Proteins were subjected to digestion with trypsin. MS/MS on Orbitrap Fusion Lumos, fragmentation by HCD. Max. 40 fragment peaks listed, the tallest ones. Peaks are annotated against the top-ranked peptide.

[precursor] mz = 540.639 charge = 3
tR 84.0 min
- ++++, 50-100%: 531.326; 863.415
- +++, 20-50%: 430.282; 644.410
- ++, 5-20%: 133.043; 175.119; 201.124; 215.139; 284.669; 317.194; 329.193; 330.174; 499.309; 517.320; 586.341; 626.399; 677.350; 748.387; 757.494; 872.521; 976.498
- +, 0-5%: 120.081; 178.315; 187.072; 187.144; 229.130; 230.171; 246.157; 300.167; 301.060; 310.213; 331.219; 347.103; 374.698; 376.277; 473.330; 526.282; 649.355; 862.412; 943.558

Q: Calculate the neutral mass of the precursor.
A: Taking the proton mass 1.00728 off the m/z and then multiplying by 3 gives 1618.895 Da.

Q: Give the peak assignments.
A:
immonium C(cam) 133.043
y1 175.119
internal-AD 187.072
internal-LT-CO 187.144
internal-LT 215.139
y2-NH3 229.130
whole tag 230.171
y2 246.157
y3-NH3 300.167
y3 317.194
b1 331.219
internal-C(+57.02)AD 347.103
b2 430.282
b3-H2O 499.309
b3 517.320
y5 531.326
y6-H2O 626.399
y6 644.410
a4 649.355
b4 677.350
b5 748.387
y7 757.494
b6 863.415
y8 872.521
y9 943.558
b7 976.498

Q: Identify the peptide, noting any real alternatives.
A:
#1 (+229.16)-TVSC(+57.02)ADILTLAAR (0.95)

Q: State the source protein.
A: Peroxidase 69 (PER69, Q96511), residues 125 to 137 (shared; other genes: 5).